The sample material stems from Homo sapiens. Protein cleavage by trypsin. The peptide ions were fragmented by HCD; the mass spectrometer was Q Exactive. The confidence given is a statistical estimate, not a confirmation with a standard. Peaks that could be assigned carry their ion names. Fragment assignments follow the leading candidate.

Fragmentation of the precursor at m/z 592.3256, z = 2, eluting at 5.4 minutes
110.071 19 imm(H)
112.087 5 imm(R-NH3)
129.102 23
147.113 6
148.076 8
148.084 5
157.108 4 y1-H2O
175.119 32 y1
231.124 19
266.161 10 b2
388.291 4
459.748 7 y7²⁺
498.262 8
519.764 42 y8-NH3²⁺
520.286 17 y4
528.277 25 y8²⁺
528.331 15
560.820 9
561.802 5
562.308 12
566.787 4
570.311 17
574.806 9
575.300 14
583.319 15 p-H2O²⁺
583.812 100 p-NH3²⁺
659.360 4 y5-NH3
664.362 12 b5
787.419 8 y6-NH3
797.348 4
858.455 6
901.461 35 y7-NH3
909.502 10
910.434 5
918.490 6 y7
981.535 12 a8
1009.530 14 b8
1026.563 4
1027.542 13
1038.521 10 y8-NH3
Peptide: KHNQRPTFR
Chance of being right: 99%
Modifications: none | Calculated monoisotopic mass: 1182.6370 Da | Mass error: -0.3 ppm | Bond coverage: 4 of 8 | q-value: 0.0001 | From protein: Filamin-A (FLNA, P21333) | Taxon: Homo sapiens | Neutral mass: 1182.637 Da